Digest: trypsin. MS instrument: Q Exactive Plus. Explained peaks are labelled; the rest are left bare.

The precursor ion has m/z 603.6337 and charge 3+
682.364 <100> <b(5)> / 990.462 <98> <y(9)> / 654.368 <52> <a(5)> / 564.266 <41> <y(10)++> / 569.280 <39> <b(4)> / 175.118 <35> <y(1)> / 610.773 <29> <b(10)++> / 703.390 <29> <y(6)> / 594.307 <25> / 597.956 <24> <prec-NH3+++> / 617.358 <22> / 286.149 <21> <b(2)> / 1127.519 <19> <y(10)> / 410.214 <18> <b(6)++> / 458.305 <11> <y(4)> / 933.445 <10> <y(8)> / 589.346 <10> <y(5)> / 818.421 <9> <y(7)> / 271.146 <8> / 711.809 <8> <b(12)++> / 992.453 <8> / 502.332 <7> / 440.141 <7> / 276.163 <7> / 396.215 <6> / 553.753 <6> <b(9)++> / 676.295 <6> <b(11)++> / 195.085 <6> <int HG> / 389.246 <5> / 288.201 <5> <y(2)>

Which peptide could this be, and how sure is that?
#1 REPWLHGDDNMAVIR (confidence 0.99)

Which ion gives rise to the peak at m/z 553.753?
The ion b(9)++ gives the peak at m/z 553.753; it corresponds to the first 9 residues (REPWLHGDD), charge 2+.

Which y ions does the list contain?
y1, y2, y4, y5, y6, y7, y8, y9 and y10.

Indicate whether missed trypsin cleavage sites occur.
Yes: after R1 (1 in all).

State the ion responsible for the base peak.
The ion b(5) gives the peak at m/z 682.364; it corresponds to the first 5 residues (REPWL), charge 1+.